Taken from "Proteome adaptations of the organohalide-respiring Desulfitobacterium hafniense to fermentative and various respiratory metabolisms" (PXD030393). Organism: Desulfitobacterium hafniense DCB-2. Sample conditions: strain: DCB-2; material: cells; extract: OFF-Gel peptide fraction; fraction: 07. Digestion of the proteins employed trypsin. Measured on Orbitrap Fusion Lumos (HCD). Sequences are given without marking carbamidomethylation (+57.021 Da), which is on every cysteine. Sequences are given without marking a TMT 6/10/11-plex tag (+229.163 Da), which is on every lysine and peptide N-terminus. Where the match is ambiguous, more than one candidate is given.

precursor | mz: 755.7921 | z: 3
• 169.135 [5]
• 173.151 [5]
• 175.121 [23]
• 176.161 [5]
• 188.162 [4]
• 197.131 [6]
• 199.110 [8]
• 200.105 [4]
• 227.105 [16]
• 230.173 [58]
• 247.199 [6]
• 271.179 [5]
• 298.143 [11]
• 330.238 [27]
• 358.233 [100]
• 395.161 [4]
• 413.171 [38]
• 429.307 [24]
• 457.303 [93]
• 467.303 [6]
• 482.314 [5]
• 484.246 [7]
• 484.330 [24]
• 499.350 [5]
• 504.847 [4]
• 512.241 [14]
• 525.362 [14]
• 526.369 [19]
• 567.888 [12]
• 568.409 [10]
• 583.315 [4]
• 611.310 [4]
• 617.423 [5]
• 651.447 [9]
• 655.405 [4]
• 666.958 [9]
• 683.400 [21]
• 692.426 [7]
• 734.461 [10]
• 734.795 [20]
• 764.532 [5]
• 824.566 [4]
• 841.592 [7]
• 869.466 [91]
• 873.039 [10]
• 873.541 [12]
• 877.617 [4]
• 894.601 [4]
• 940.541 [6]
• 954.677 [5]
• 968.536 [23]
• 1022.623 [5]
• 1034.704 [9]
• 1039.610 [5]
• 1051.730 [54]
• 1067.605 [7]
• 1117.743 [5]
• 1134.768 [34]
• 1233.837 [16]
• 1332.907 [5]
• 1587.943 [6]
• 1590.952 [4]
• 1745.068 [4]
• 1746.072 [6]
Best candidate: QVPEADVVM(ox)PLKPVIR (confidence 0.99)
Modifications: oxidation on M9 | Formula: C97[13C]8H179N23[15N]2O27S | Precursor error: +9.4 ppm | Matched intensity: 84% | Backbone bonds with an ion: 11 of 15 | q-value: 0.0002 | Organism: Desulfitobacterium hafniense
Assignments:
175.121	y1
484.330	y4
841.592	y5
954.677	y6
1051.730	y7
526.369	y7++
358.233	b1
457.303	b2
683.400	b4
869.466	b6
968.536	b7
1067.605	b8
271.179	y2-NH3
467.303	y4-NH3
824.566	y5-NH3
1034.704	y7-NH3
1134.768	y8-CH4SO
1233.837	y9-CH4SO
1332.907	y10-CH4SO
1745.068	y14-CH4SO
330.238	a1
429.307	a2
655.405	a4
940.541	a7
1039.610	a8
734.461	prec-CH4SO+++
169.135	int VP-CO
197.131	int VP
199.110	int PE-CO
227.105	int PE
298.143	int PEA
413.171	int PEAD
512.241	int PEADV
568.409	int PLK
611.310	int PEADVV
764.532	int PLKPV
877.617	int PLKPVI
230.173	whole tag
734.795	prec-CH4SO+++ M+1
1746.072	y14-CH4SO M+1